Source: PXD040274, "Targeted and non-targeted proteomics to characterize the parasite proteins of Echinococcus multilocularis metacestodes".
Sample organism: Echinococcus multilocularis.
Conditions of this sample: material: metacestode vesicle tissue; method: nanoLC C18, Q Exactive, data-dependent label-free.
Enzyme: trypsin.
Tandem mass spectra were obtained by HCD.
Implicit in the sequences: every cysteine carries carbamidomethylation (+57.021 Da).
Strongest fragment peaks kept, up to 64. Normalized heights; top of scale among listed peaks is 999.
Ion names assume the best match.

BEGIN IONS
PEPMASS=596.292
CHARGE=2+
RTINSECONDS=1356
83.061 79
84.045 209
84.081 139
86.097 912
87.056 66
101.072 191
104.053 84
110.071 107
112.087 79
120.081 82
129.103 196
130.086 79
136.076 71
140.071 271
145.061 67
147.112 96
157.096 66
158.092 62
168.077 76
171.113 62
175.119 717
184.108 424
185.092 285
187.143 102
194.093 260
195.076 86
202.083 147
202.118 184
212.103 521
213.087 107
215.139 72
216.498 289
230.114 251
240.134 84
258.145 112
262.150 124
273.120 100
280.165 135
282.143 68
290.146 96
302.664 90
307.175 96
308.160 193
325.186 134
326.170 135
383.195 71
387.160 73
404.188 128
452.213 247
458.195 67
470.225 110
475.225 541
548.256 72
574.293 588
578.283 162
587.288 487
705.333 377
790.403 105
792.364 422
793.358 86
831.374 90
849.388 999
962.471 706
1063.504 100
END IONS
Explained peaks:
- 175.119: y1 +R
- 290.146: y2 +D
- 404.188: y3 +N
- 475.225: y4 +A
- 574.293: y5 +V
- 705.333: y6 +M
- 792.364: y7 +S
- 849.388: y8 +G
- 962.471: y9 +L
- 230.114: b2 +QT
- 158.092: y1-17
- 273.120: y2-17
- 387.160: y3-17
- 458.195: y4-17
- 831.374: y8-18
- 212.103: b2-18
- 213.087: b2-17
- 325.186: b3-18
- 326.170: b3-17
- 383.195: b4-17
- 470.225: b5-17
- 101.072: a1
- 202.118: a2
- 587.288: precursor-18^2+
- 145.061: internal GS
- 171.113: internal LG
- 187.143: internal TL-28
- 215.139: internal TL
- 240.134: internal LGS-18
- 258.145: internal LGS
- 84.045: imm. Q-17
- 86.097: imm. L/I
- 87.056: imm. N
- 104.053: imm. M
- 112.087: imm. R-17
Possible peptides:
#1 QTLGSMVANDR, probability 99%
Chemical formula: C47H82N16O18S; Intensity explained: 68%; Bonds covered: 9 of 10; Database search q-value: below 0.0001; From protein: Expressed conserved protein (EmuJ_000470500, A0A068Y2Z9); Measured neutral mass: 1190.569 Da; Order not fixed by the main ion series: Q1-T2